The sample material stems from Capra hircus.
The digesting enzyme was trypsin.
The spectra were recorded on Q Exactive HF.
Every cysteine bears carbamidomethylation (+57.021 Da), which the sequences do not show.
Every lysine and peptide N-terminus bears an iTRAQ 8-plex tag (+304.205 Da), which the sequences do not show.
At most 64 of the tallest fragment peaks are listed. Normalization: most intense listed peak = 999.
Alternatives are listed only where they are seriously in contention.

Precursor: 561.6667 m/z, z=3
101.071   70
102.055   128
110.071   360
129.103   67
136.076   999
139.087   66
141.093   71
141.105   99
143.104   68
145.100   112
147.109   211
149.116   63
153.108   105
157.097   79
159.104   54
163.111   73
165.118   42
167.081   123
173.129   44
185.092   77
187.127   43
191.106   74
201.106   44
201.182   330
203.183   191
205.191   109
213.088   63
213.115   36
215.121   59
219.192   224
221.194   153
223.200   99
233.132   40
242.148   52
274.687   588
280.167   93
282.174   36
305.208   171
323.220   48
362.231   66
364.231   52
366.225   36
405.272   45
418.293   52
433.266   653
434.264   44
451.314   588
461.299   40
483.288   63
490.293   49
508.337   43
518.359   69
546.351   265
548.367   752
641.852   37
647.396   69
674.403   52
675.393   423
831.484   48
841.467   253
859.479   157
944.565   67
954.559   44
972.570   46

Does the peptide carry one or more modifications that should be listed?
Modifications to report: none.

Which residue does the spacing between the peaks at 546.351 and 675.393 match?
With a residue mass of 129.043, glutamate (E) matches the gap of 129.042.

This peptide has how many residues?
Length: 9 residues.

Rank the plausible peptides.
QIEPSLYPK (confidence 0.99)

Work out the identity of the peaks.
101.071 = immonium Q, 102.055 = immonium E, 136.076 = immonium Y, 157.097 = int PS-CO, 167.081 = int PS-H2O, 185.092 = int PS, 274.687 = y2^2, 305.208 = intact tag, 405.272 = a1, 433.266 = b1, 451.314 = y1, 518.359 = a2, 546.351 = b2, 548.367 = y2, 647.396 = a3, 675.393 = b3, 831.484 = a5, 841.467 = b5-H2O, 859.479 = b5

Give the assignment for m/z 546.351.
At m/z 546.351: b2, corresponding to the first 2 residues (QI), charge 1+.

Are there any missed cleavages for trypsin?
Count: 0.

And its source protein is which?
RNA polymerase II-associated protein 3 (RPAP3, A0A452EA84), residues 572 to 580; the same sequence is also encoded elsewhere (other genes: 3).